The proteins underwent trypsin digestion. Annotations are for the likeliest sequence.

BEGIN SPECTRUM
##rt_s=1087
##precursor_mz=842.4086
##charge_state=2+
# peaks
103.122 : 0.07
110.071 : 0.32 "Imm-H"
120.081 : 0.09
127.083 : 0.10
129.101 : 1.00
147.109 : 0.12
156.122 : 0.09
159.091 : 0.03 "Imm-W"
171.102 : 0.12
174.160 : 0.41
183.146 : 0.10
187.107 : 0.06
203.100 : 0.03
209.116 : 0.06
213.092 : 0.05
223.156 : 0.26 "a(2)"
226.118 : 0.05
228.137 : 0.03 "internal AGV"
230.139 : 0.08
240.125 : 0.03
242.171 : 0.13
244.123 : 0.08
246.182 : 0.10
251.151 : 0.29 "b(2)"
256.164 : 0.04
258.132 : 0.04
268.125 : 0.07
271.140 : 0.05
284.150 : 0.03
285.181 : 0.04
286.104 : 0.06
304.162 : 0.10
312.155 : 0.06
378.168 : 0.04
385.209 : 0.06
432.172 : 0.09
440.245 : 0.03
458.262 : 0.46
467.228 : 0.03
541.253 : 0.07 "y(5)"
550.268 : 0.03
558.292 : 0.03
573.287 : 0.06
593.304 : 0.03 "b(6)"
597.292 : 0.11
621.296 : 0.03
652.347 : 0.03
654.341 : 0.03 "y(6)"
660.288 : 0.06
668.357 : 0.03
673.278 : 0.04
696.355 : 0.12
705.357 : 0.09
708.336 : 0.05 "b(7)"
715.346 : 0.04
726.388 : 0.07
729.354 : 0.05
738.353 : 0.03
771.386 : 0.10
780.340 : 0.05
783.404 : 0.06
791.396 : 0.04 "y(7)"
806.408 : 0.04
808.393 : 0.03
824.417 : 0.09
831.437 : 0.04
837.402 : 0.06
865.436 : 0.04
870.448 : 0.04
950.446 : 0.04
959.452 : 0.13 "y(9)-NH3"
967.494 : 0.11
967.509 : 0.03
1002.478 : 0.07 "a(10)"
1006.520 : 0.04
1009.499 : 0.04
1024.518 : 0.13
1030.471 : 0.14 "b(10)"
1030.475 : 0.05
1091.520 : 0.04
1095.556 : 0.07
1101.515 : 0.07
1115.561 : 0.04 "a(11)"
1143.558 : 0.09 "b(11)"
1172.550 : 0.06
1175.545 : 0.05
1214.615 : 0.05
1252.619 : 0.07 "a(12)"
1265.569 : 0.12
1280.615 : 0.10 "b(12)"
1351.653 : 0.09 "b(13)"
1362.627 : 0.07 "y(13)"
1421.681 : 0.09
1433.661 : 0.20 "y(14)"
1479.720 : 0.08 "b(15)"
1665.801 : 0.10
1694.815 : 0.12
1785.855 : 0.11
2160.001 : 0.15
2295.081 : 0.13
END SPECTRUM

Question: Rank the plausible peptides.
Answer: HLAGVDDQGHLHAAGW
Match probability: 0.90

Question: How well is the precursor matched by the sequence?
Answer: +6.7 ppm, based on a calculated m/z of 842.4030.

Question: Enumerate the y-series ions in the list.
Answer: y5, y6, y7, y13 and y14.

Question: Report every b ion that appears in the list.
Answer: b2, b6, b7, b10, b11, b12, b13 and b15.

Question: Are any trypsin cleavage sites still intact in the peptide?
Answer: No missed sites.